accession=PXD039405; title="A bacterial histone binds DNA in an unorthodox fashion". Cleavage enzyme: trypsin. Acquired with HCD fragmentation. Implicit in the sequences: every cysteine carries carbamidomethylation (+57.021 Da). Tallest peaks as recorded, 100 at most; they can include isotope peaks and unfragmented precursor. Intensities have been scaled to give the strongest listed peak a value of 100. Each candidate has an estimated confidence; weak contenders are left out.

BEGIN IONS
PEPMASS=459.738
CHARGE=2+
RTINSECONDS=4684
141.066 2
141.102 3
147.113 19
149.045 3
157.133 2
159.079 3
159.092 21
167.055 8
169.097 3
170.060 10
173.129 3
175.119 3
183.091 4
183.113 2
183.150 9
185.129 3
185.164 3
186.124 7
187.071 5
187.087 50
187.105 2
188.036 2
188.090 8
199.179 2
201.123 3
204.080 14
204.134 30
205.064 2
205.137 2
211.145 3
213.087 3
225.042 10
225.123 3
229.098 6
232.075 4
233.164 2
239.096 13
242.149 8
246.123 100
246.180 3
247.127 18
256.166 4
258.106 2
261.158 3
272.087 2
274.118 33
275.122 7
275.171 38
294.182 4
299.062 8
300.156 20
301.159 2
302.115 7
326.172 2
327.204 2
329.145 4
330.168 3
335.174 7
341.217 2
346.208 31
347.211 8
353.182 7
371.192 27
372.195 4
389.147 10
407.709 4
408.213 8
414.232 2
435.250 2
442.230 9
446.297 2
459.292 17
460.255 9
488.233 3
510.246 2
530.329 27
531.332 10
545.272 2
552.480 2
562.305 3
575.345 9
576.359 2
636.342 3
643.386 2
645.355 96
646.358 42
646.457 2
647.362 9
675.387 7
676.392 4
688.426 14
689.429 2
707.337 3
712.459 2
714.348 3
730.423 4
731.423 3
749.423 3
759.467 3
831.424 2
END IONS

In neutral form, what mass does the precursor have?
A neutral mass of 917.461 Da follows from (m/z − 1.00728) × 2.

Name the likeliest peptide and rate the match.
SWDALAAGK
Match probability: 99%

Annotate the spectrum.
147.11: y_1
204.13: y_2
275.17: y_3
346.21: y_4
530.33: y_6
645.36: y_7
274.12: b_2
389.15: b_3
186.12: y_2-H2O
187.11: y_2-NH3
407.71: y_8-NH3++
246.12: a_2
157.13: int(AL-CO)
185.13: int(AL)
187.07: int(DA)
256.17: int(ALA)
300.16: int(DAL)
302.12: int(WD)
327.20: int(ALAA)
371.19: int(DALA)
159.09: imm. W
205.14: y_2 isotope
247.13: a_2 isotope
275.12: b_2 isotope
301.16: int(DAL) isotope
347.21: y_4 isotope
372.20: int(DALA) isotope
531.33: y_6 isotope
646.36: y_7 isotope
647.36: y_7 2nd isotope